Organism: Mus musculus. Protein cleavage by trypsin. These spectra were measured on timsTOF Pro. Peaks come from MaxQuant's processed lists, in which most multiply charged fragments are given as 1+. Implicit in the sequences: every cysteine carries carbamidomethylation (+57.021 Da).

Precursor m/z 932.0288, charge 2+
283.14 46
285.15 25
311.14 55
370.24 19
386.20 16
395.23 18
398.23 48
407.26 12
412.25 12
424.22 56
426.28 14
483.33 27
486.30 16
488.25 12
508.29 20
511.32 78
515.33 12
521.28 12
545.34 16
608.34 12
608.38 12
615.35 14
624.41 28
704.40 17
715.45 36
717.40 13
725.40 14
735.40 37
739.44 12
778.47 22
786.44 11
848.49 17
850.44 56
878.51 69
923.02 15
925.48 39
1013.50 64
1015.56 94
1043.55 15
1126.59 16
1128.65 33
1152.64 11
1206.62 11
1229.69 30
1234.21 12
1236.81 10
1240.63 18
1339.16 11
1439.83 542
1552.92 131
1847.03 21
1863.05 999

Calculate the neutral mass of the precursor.
First m/z − 1.00728, then × 2: 1862.043 Da.

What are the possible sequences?
* YFLPITLHYVTQVIR, 99%

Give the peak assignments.
515.33 (y4) | 715.45 (y6) | 878.51 (y7) | 1015.56 (y8) | 508.29 (y8++) | 1128.65 (y9) | 1229.69 (y10) | 615.35 (y10++) | 1439.83 (y12) | 1552.92 (y13) | 311.14 (b2) | 424.22 (b3) | 521.28 (b4) | 735.40 (b6) | 848.49 (b7) | 370.24 (y3-NH3) | 717.40 (b6-H2O) | 283.14 (a2) | 923.02 (parent-H2O++) | 1863.05 (parent) | 725.40 (int PITLHY)

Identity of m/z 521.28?
What appears at m/z 521.28 is b4, namely the first 4 residues (YFLP), charge 1+.